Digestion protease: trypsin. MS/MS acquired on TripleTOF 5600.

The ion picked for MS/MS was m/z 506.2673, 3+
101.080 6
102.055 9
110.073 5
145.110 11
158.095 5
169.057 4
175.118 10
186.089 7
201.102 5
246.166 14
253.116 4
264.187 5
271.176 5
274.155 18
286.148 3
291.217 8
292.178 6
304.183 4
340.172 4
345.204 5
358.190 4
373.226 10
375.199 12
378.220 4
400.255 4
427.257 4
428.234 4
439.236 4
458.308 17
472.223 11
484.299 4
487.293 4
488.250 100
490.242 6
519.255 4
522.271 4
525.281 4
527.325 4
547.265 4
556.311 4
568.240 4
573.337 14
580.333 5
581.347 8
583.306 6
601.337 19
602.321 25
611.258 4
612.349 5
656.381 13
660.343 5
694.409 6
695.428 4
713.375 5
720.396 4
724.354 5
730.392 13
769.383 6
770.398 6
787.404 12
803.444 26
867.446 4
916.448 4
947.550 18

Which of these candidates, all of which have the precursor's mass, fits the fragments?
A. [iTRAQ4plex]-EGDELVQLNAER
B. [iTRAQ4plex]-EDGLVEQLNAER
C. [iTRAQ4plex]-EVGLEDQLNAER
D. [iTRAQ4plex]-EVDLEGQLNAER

[iTRAQ4plex]-EVDLEGQLNAER, listed as D. Matched fragment ions of the b and y series: 6 for A, 6 for B, 7 for C and 10 for D.

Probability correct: 99%
Explained peaks: 175.118: y1 | 375.199: y3 | 602.321: y5 | 730.392: y6 | 916.448: y8 | 274.155: b1 | 373.226: b2 | 488.250: b3 | 601.337: b4 | 787.404: b6 | 158.095: y1-NH3 | 286.148: y2-H2O | 472.223: y4-NH3 | 713.375: y6-NH3 | 770.398: y7-NH3 | 769.383: b6-H2O | 573.337: a4 | 186.089: internal GQ | 102.055: imm. E | 145.110: tag ion